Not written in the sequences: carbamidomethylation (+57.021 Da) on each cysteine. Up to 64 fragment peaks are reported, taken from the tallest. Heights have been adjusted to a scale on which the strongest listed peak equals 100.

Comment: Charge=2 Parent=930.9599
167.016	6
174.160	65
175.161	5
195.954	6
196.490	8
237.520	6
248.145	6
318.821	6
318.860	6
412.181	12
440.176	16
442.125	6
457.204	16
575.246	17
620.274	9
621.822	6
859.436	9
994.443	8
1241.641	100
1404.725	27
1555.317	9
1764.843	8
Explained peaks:
m/z 440.18: b(5)-NH3
m/z 457.20: b(5)
m/z 620.27: b(6)
m/z 1241.64: y(10)
m/z 1404.73: y(11)
Top hit: GGENVYPTEIEQFLHK (60%)
Neutral mass: 1859.905 Da

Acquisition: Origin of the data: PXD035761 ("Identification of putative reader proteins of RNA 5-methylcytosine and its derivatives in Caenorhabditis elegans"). Organism: Caenorhabditis elegans. Conditions of this sample: material: whole worm lysate, RNA bait pulldown; time: gravid adult; medium: NGM plates with E. coli HB101. The digestion used trypsin. Data were collected on Q Exactive. Note that fragments of known charge are reported as if singly charged.